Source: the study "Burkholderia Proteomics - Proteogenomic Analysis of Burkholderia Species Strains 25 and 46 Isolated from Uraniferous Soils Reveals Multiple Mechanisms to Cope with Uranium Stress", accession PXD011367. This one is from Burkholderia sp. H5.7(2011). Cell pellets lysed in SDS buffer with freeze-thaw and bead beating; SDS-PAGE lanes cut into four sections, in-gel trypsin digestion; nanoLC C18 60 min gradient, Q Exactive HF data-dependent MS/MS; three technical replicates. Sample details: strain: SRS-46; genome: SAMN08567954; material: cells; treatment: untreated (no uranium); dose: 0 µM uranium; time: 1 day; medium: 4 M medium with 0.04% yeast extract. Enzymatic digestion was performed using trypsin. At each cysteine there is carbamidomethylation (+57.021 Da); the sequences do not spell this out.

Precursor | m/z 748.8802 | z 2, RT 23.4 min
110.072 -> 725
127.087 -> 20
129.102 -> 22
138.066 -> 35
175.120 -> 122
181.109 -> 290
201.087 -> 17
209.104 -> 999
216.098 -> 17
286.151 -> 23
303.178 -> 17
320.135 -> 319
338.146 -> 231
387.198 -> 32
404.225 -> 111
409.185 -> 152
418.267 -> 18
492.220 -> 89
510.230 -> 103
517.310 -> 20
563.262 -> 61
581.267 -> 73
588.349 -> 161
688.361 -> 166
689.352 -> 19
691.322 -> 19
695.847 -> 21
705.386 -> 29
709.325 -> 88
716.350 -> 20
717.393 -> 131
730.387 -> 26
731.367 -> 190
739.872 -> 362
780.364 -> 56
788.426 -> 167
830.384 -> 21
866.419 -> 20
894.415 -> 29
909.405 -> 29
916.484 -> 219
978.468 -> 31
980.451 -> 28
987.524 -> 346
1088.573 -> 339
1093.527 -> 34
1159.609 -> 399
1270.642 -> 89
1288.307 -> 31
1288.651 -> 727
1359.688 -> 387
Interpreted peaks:
- y1+ +R, 175.12
- y2+ +Q, 303.18
- y3+ +T, 404.23
- y4+ +I, 517.31
- y5+ +A, 588.35
- y6+ +E, 717.39
- y7+ +A, 788.43
- y8+ +Q, 916.48
- y9+ +A, 987.52
- y10+ +T, 1088.57
- y11+ +A, 1159.61
- y12+ +E, 1288.65
- y13+ +A, 1359.69
- b2+ +HA, 209.10
- b3+ +E, 338.15
- b4+ +A, 409.19
- b5+ +T, 510.23
- b6+ +A, 581.27
- b7+ +Q, 709.33
- b8+ +A, 780.36
- b9+ +E, 909.41
- b10+ +A, 980.45
- b11+ +I, 1093.53
- y2-NH3+, 286.15
- y3-NH3+, 387.20
- y12-H2O+, 1270.64
- b3-H2O+, 320.14
- b5-H2O+, 492.22
- b6-H2O+, 563.26
- b7-H2O+, 691.32
- a2+, 181.11
- parent-H2O++, 739.87
- AE internal, 201.09
- Imm-H, 110.07
Candidate peptides: {"HAEATAQAEAITQR": "confident"}
Mods: none; Chemical formula: C61H101N21O23; Precursor mass error: +5.3 ppm; Matched intensity: 91%; Bond coverage: 13 of 13; Neutral mass: 1495.746 Da; Order taken from the database: none